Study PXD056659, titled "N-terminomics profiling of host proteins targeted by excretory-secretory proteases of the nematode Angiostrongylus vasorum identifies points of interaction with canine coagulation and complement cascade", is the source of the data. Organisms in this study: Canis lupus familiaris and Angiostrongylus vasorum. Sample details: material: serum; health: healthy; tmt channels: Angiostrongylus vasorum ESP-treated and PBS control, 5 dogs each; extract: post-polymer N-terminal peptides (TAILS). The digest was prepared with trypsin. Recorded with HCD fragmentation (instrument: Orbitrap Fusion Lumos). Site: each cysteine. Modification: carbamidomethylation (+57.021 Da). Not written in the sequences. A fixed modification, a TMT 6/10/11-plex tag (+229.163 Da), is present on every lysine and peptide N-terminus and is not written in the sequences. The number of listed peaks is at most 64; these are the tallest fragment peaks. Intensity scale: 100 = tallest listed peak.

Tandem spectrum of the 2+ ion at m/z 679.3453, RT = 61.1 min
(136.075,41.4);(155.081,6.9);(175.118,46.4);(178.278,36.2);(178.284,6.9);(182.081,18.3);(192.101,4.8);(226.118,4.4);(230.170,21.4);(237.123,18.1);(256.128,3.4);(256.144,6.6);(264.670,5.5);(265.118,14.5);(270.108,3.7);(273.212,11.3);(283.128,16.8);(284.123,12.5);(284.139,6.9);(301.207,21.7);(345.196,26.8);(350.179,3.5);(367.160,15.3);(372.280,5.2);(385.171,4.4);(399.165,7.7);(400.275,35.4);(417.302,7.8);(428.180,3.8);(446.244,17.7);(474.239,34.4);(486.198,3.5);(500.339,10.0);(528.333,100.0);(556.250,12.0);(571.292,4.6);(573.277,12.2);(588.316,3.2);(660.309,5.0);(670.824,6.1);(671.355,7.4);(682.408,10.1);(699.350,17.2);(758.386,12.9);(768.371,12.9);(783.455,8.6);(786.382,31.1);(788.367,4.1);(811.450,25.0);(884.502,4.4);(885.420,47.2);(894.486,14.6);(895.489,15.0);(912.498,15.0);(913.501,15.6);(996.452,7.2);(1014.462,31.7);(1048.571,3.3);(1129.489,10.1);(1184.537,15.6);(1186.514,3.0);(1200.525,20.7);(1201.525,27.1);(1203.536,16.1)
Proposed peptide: AVQPGETYTY, near certain, 99%
Modified residues: only the fixed ones; Molecular formula: C59[13C]4H93N12[15N]O20; Matched intensity: 42%; Bond coverage: 8 of 9; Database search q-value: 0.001; Residues whose order the peaks leave open: P4-G5
Annotated peaks: imm Y 136.08, y1 182.08, whole tag 230.17, y2-H2O 265.12, a1 273.21, y2 283.13, internal PGE 284.12, b1 301.21, a2 372.28, internal PGET 385.17, b2 400.28, y3-H2O 428.18, a3 500.34, b3 528.33, b5 682.41, a6 783.46, b6 811.45, a7 884.50, b7-H2O 894.49, b7-H2O M+1 895.49, b7 912.50, b7 M+1 913.50